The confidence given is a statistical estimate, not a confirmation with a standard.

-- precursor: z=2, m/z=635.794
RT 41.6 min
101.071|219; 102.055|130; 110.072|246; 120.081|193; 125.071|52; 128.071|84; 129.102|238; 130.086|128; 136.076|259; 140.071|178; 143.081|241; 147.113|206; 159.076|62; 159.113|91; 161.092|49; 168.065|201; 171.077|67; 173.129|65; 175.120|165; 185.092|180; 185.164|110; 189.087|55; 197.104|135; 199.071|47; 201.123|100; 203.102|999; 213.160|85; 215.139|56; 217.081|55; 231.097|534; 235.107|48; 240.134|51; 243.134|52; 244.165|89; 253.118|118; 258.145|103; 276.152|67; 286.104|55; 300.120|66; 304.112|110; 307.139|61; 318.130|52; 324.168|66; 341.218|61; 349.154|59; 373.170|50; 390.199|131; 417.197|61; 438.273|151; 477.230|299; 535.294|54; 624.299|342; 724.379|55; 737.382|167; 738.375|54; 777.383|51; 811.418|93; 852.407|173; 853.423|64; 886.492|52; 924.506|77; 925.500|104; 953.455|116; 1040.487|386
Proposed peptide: TESTDIFSNEK
Match probability: 0.99
Formula: C53H83N13O23
Theoretical neutral mass: 1269.5725 Da
Intensity explained: 56%
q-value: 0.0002
From protein: Zinc finger 30C (zf30C, O44122)
Protein positions: 273-283
Residues the ladder does not order: T1-E2
Ion assignments:
  203.102 a2
  231.097 b2
  1040.487 y9
  624.299 y5
  477.230 y4
  129.102 y1-H2O
  147.113 y1
  120.081 immonium F
  852.407 y7
  737.382 y6
  390.199 y3
  102.055 immonium E
  130.086 y1-NH3
  953.455 y8
  304.112 int. STD
  258.145 y2-H2O
  171.077 int. ST-H2O
  276.152 y2
  300.120 b3-H2O
  417.197 int. STDI
  286.104 int. STD-H2O
  217.081 int. ES
  189.087 int. ST
  318.130 b3
  373.170 y3-NH3
  161.092 int. ST-CO
  235.107 int. FS
  199.071 int. ES-H2O

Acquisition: Source organism: Drosophila melanogaster. Digest: trypsin. Instrument used: Q Exactive. Fragmentation used: HCD.